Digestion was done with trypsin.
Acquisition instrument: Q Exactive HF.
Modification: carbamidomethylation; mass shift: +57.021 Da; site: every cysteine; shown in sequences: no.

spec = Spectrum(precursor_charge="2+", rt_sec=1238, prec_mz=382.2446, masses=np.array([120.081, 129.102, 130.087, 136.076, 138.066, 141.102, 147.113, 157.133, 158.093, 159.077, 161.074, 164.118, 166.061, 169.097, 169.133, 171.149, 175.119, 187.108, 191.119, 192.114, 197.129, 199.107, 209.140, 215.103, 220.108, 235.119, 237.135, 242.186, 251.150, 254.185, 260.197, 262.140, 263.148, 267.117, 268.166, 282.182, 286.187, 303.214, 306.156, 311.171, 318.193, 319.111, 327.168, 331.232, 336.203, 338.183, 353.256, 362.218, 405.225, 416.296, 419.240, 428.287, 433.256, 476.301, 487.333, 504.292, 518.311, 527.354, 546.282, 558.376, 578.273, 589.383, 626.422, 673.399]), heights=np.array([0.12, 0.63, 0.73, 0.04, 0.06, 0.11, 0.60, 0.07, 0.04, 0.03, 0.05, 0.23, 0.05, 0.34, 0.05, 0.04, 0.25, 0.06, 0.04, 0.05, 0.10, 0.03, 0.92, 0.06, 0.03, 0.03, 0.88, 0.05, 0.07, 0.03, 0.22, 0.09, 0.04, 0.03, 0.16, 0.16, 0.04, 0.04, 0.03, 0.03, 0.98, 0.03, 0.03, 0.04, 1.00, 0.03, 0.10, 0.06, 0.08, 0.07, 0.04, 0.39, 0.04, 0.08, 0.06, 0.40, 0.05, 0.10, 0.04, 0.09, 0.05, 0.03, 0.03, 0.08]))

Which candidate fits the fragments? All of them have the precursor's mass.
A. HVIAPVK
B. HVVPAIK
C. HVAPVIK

The answer is B.

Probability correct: 99%
Identified fragments: 129.102 -> y1-H2O | 130.087 -> y1-NH3 | 141.102 -> PA-CO internal | 147.113 -> y1 | 169.097 -> PA internal | 169.133 -> VP-CO internal | 197.129 -> VP internal | 209.140 -> a2 | 237.135 -> b2 | 242.186 -> y2-H2O | 260.197 -> y2 | 268.166 -> VPA internal | 282.182 -> PAI internal | 318.193 -> b3-H2O | 331.232 -> y3 | 336.203 -> b3 | 428.287 -> y4 | 433.256 -> b4 | 476.301 -> a5 | 504.292 -> b5 | 527.354 -> y5 | 626.422 -> y6